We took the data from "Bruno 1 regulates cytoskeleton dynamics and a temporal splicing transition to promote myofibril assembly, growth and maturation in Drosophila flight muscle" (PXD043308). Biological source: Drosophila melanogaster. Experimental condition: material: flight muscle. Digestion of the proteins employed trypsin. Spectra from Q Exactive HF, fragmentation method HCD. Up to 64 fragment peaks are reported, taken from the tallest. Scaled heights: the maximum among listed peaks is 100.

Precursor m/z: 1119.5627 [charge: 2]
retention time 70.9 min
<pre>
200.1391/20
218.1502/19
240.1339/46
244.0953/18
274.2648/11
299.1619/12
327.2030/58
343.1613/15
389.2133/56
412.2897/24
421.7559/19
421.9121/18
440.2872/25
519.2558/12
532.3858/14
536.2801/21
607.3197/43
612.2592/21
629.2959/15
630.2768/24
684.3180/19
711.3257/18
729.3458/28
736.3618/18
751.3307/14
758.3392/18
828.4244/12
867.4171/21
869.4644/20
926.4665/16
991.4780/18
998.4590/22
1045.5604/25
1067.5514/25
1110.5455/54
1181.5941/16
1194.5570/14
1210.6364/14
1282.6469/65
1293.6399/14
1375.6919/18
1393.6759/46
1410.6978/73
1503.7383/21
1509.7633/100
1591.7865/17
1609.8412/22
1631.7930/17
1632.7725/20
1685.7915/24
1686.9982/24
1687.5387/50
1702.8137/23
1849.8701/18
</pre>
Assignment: GSLEDQVVQTNPVLEAFGNAK + a sodium ion in place of a proton (+21.982 Da) (site open) (strong, 90%)
Observed mass: 2237.111 Da
Annotated peaks: 1509.7633 [y14], 1410.6978 [y13], 1282.6469 [y12], 327.2030 [internal QVV], 389.2133 [y4], 1110.5455 [precursor-18^2+], 1393.6759 [y13-17], 240.1339 [b3-18], 607.3197 [y6], 729.3458 [b7], 1067.5514 [y10], 630.2768 [b6], 1685.7915 [b16-17], 1702.8137 [b16], 536.2801 [y5], 612.2592 [b6-18], 200.1391 [y2-18], 218.1502 [y2], 1849.8701 [b17], 711.3257 [b7-18], 758.3392 [y7], 244.0953 [internal DQ], 1631.7930 [b15], 1591.7865 [y15-17], 1181.5941 [y11], 926.4665 [y17^2+], 343.1613 [internal DQV], 828.4244 [b8], 519.2558 [y5-17]